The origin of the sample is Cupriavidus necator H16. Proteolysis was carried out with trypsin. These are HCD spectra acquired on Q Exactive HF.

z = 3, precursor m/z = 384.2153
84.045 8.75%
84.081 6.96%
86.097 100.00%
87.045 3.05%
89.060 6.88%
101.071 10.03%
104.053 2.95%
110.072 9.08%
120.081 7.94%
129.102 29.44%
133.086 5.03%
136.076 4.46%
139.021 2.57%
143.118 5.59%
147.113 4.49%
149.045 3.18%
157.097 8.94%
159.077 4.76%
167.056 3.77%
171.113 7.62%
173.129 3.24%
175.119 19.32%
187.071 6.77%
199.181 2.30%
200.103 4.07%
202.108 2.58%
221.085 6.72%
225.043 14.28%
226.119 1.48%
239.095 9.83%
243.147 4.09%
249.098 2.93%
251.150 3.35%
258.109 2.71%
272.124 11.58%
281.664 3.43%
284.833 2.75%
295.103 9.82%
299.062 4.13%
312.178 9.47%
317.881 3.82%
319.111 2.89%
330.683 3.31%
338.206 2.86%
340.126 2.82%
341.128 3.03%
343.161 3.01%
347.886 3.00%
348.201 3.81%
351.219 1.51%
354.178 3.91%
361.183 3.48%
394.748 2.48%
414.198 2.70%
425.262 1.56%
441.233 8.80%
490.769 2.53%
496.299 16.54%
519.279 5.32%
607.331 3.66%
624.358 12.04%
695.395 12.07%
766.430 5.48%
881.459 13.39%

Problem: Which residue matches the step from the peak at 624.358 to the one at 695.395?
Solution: A residue mass of 71.037, that of alanine (A), matches the observed gap of 71.037.

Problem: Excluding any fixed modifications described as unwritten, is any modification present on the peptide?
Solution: Nope.

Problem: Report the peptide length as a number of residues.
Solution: Length: 11 residues.

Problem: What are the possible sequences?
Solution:
1) LGVDAAQIAHR (prob. 0.98)

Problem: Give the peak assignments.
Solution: 86.097 is imm(L/I); 129.102 is int(GV-CO); 175.119 is y1; 496.299 is y4; 881.459 is y8; 695.395 is y6; 624.358 is y5; 272.124 is int(GVD); 101.071 is imm(Q); 312.178 is y2; 110.072 is imm(H); 157.097 is int(GV); 441.233 is y8 2+; 84.045 is imm(Q-NH3); 171.113 is b2; 187.071 is int(DA); 143.118 is a2; 766.430 is y7; 519.279 is y10 2+; 159.077 is int(DA-CO); 200.103 is int(AQ); 348.201 is y6 2+; 607.331 is y5-NH3; 343.161 is int(GVDA); 258.109 is int(DAA); 490.769 is y9 2+

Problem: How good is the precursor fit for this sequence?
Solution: The calculated m/z is 384.2158, so the error is -1.2 ppm.